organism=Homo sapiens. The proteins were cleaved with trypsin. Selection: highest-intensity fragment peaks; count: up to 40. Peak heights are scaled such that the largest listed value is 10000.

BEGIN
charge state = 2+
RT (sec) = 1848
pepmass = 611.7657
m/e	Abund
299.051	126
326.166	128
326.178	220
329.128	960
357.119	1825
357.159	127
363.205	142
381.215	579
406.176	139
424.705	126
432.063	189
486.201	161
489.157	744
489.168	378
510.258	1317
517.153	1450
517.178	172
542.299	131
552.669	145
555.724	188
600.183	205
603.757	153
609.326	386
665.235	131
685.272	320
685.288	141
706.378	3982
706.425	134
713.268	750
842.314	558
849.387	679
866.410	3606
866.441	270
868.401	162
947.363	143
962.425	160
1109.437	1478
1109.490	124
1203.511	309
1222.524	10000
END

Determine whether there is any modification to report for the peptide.
Yes. To be listed: phosphorylation on Y2 and carbamidomethylation on C3.

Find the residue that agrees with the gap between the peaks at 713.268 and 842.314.
It works out to 129.046, which fits glutamate (E) (residue mass 129.043).

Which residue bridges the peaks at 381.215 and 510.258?
The gap is 129.043, which matches glutamate (E), residue mass 129.043.

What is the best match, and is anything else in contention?
1) LY[Phospho]C[Carbamidomethyl]PVEFSK: 99%

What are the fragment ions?
329.128 a2; 357.119 b2; 357.159 internal C[Carbamidomethyl]PV; 363.205 y3-H2O; 381.215 y3; 424.705 y7-H2O²⁺; 486.201 internal C[Carbamidomethyl]PVE; 489.157 a3; 510.258 y4; 517.153 b3; 609.326 y5; 706.378 y6; 713.268 b5; 842.314 b6; 849.387 y7-NH3; 866.410 y7; 1109.437 y8; 1222.524 precursor